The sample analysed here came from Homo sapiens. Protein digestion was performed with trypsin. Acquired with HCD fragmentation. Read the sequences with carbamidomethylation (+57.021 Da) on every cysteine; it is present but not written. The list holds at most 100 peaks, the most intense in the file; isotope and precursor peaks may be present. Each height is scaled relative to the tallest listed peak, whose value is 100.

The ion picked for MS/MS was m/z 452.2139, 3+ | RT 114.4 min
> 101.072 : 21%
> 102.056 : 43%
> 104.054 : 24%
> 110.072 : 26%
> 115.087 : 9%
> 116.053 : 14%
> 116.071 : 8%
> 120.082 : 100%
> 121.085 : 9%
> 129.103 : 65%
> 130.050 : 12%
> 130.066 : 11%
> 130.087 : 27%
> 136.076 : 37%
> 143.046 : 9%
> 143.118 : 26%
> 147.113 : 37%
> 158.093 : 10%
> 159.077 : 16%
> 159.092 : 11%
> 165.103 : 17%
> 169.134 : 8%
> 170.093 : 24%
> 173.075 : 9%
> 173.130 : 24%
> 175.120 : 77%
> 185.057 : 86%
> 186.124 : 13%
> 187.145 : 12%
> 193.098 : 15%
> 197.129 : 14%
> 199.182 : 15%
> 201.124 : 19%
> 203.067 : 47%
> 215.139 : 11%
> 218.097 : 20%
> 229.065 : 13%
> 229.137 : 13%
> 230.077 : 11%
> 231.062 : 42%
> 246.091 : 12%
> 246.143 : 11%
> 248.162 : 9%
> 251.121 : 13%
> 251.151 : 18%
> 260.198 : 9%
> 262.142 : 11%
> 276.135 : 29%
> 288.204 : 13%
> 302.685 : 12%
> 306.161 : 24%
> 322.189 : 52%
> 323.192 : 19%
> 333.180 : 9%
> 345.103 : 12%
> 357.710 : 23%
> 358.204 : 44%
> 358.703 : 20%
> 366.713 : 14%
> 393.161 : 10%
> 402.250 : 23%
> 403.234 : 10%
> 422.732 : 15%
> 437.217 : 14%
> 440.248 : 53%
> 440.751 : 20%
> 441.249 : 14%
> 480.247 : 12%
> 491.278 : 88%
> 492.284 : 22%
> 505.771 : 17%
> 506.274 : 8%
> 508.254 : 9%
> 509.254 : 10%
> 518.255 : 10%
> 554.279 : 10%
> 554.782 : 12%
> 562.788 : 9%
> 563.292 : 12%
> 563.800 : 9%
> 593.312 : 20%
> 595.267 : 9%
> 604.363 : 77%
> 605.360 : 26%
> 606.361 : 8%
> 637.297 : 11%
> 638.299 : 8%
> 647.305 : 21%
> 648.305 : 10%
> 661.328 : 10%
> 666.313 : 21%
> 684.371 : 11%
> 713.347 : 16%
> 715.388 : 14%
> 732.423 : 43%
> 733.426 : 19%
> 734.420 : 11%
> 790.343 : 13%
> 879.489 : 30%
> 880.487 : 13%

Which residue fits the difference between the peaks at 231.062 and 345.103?
The gap amounts to 114.041; the matching residue is asparagine (N) at residue mass 114.043.

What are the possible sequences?
DDNMFQIGKMR (confidence 99%)

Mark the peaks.
  175.120 y1
  306.161 y2
  491.278 y4
  246.143 y4++
  604.363 y5
  302.685 y5++
  732.423 y6
  366.713 y6++
  879.489 y7
  440.248 y7++
  505.771 y8++
  562.788 y9++
  231.062 b2
  345.103 b3
  158.093 y1-NH3
  715.388 y6-NH3
  358.204 y6-NH3++
  554.279 y9-NH3++
  203.067 a2
  393.161 internal NMF
  101.072 Imm-Q
  104.054 Imm-M
  120.082 Imm-F
  121.085 Imm-F M+1
  358.703 y6-NH3++ M+1
  440.751 y7++ M+1
  441.249 y7++ M+2
  492.284 y4 M+1
  506.274 y8++ M+1
  554.782 y9-NH3++ M+1
  563.292 y9++ M+1
  733.426 y6 M+1
  880.487 y7 M+1

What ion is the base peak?
The ion Imm-F gives the peak at m/z 120.082; it corresponds to the immonium ion of phenylalanine.